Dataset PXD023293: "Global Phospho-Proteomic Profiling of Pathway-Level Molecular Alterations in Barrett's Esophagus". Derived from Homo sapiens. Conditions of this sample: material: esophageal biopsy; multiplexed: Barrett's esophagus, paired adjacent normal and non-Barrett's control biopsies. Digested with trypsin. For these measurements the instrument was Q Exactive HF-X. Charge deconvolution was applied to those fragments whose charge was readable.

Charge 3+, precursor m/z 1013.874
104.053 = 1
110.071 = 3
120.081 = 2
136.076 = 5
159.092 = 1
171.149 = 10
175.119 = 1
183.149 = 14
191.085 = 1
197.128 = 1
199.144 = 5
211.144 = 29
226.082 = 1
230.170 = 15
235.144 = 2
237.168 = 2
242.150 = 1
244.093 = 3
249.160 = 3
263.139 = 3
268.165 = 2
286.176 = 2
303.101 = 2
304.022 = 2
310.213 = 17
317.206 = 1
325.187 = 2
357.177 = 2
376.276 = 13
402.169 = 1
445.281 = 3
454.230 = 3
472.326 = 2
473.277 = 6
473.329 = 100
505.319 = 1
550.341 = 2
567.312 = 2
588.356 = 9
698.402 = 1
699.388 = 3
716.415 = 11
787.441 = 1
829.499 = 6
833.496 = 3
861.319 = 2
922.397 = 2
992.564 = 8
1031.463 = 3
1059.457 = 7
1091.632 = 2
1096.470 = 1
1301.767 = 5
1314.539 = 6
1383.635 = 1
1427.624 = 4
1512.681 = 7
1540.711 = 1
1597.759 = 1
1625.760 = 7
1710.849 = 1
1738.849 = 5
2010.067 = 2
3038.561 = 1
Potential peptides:
- VVSMDENFHPLNELIPLVYIQDPK[TMT6plex], 0.99
Modifications: a TMT 6/10/11-plex tag on K24; Elemental formula: C137[13C]4H220N31[15N]O40S; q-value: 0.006; Observed mass: 3038.600 Da
Fragment annotation: 473.329 = y2, 211.144 = internal-PL, 310.213 = internal-PLV, 230.170 = tag ion, 183.149 = internal-PL-CO, 376.276 = y1, 716.415 = y4, 171.149 = a2, 588.356 = y3, 992.564 = y6, 1512.681 = b13, 1059.457 = b9, 1625.760 = b14, 473.277 = internal-PLVY, 829.499 = y5, 1301.767 = y9, 136.076 = Y immonium, 199.144 = b2, 1738.849 = b15, 110.071 = H immonium, 454.230 = internal-PLNE, 263.139 = internal-VY, 244.093 = internal-EN, 1031.463 = a9, 699.388 = y4-NH3, 286.176 = b3, 922.397 = b8, 357.177 = internal-LNE, 268.165 = b3-H2O, 120.081 = F immonium, 1091.632 = y7, 235.144 = internal-VY-CO, 567.312 = internal-PLNEL, 325.187 = internal-PLN, 237.168 = y2++, 242.150 = internal-IQ, 104.053 = M immonium, 1383.635 = b12, 1597.759 = a14, 1710.849 = a15, 698.402 = y4-H2O, 226.082 = internal-EN-H2O